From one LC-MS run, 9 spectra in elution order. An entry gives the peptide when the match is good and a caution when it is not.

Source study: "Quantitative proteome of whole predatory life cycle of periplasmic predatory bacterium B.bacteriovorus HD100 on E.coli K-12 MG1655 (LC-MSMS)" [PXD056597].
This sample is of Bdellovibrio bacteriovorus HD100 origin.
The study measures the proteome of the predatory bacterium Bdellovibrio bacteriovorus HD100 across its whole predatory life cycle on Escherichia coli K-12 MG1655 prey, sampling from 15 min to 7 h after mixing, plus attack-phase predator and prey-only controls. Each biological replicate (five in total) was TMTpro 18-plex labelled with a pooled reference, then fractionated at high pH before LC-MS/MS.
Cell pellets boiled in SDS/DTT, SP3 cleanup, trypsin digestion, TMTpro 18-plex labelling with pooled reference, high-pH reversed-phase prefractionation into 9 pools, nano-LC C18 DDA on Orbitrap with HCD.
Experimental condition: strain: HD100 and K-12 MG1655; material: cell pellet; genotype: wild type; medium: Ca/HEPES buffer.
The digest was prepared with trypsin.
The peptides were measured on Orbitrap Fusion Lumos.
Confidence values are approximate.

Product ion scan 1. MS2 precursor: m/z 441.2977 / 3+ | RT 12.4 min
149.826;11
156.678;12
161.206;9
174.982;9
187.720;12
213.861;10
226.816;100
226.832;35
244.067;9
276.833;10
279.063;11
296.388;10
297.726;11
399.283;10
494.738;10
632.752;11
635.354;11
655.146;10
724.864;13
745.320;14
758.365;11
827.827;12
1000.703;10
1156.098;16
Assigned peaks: nothing assigned
What it could be: unidentified

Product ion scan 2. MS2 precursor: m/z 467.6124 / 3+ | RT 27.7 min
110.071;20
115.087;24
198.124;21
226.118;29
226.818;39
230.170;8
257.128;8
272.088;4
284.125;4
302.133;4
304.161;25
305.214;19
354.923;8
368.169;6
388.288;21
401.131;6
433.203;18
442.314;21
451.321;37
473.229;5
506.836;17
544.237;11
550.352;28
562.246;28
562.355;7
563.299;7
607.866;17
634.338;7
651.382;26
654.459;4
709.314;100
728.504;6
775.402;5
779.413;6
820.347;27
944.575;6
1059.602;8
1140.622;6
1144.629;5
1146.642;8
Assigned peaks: 451.321 is y1; 442.314 is y2^2+; 506.836 is y3^2+; 550.352 is y4^2+; 302.133 is b3; 284.125 is b3-18; 305.214 is cleaved tag
What it could be:
* [Acetyl]-TSASEK[TMTpro]K[TMTpro] - moderate

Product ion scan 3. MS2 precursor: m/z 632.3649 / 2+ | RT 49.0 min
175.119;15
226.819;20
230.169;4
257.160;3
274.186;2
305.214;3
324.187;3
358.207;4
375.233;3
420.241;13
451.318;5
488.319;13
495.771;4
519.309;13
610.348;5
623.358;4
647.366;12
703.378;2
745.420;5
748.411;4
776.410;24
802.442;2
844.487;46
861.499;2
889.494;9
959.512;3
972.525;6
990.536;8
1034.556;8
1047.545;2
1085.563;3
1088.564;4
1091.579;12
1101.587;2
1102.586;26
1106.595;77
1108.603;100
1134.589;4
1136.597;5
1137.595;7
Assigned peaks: 175.119 is y1; 274.186 is y2; 375.233 is y3; 488.319 is y4; 745.420 is y6; 844.487 is y7; 420.241 is b1; 519.309 is b2; 647.366 is b3; 776.410 is b4; 889.494 is b5; 990.536 is b6; 257.160 is y2-17; 358.207 is y3-17; 972.525 is b6-18; 748.411 is a4; 861.499 is a5; 623.358 is precursor-18^2+; 305.214 is cleaved tag
What it could be:
* [TMTpro]-DVQEITVR - very high
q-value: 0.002 | Protein: Putative kinase (Bd3162, Q6MIJ4)

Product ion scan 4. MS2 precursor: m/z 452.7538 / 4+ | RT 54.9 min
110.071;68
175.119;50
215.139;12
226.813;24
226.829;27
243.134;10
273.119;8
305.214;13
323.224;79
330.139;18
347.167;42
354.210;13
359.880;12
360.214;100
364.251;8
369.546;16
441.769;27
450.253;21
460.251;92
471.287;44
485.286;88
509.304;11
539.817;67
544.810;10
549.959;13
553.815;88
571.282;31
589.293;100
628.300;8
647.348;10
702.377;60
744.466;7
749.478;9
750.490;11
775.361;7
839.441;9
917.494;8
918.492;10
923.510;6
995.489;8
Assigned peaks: nothing assigned
What it could be: no peptide assigned

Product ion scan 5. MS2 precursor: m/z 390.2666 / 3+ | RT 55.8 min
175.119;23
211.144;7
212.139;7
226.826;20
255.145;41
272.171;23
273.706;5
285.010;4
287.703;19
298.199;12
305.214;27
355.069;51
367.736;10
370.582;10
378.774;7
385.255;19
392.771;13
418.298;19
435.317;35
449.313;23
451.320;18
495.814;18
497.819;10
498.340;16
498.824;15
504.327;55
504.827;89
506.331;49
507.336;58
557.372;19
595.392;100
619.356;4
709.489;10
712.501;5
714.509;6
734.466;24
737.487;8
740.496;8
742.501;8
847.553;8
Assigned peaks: 175.119 is y1; 272.171 is y2; 385.255 is y3; 498.340 is y4; 595.392 is y5; 298.199 is y5^2+; 418.298 is b1; 287.703 is b2^2+; 392.771 is b4^2+; 449.313 is b5^2+; 255.145 is y2-17; 734.466 is y6-17; 367.736 is y6-17^2+; 557.372 is b2-17; 305.214 is cleaved tag
What it could be:
* [TMTpro]-IRPLLPR - high
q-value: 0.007 | Protein: Thiol-disulfide oxidoreductase (Bd0906, Q6MPE9)

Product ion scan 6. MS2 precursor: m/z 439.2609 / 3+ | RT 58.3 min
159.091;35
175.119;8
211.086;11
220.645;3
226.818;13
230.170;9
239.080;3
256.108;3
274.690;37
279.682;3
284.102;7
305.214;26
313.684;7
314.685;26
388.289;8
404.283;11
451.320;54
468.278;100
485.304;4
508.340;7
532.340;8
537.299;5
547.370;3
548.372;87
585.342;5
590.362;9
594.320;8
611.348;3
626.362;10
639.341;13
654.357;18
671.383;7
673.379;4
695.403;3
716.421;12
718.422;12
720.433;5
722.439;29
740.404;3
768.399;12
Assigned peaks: nothing assigned
What it could be: unidentified

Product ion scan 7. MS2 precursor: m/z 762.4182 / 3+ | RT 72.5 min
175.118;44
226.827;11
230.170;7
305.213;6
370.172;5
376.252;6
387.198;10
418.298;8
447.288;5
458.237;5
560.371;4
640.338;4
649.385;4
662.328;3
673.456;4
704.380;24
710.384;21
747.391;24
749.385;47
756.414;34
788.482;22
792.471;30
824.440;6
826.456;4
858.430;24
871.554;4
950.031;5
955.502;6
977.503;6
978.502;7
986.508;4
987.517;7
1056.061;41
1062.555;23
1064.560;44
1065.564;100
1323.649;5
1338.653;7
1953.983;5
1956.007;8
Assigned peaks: nothing assigned
What it could be: no confident match

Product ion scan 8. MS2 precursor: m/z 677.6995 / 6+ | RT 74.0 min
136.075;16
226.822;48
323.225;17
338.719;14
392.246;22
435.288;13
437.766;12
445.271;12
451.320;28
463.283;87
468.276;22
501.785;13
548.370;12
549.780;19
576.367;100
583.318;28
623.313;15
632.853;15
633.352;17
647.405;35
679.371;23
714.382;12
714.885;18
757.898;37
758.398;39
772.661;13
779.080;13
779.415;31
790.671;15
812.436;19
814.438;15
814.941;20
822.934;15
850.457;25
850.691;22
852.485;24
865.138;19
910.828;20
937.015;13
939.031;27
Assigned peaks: nothing assigned
What it could be: no confident match

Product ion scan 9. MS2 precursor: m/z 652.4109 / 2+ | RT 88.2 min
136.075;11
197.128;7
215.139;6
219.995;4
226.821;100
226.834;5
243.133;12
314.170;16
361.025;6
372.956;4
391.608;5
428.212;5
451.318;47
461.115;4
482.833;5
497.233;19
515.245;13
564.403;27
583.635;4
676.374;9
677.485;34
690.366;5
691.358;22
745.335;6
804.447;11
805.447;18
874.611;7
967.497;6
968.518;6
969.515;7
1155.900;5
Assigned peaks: nothing assigned
What it could be: no reliable match